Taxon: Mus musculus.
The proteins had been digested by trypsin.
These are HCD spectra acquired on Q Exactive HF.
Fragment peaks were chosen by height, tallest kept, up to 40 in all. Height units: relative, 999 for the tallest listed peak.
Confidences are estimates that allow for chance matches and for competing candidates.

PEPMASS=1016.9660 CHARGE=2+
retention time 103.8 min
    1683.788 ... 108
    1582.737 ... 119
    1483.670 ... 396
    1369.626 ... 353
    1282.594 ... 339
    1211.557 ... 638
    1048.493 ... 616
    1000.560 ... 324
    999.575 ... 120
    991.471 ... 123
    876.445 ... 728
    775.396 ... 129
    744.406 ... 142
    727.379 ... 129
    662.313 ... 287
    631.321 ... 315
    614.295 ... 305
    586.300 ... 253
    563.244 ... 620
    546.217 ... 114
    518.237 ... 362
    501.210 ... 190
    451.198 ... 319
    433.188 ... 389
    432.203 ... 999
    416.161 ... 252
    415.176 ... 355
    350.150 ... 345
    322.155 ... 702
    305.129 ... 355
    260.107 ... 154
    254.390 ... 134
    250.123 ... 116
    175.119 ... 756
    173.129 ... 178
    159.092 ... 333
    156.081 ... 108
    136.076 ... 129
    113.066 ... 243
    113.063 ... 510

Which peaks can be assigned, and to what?
y(1) (175.119) | y(3) (432.203) | y(4) (563.244) | y(5) (662.313) | y(6) (775.396) | y(7) (876.445) | y(8) (991.471) | y(9) (1048.493) | y(10) (1211.557) | y(11) (1282.594) | y(12) (1369.626) | y(13) (1483.670) | y(14) (1582.737) | y(15) (1683.788) | b(2) (350.150) | b(3) (451.198) | y(3)-NH3 (415.176) | y(4)-NH3 (546.217) | b(3)-H2O (433.188) | a(2) (322.155) | imm Y (136.076) | imm W (159.092)

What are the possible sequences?
WYTVNSAYGDTIVMPC[Carbamidomethyl]R (99%)

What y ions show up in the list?
y1, y3, y4, y5, y6, y7, y8, y9, y10, y11, y12, y13, y14 and y15.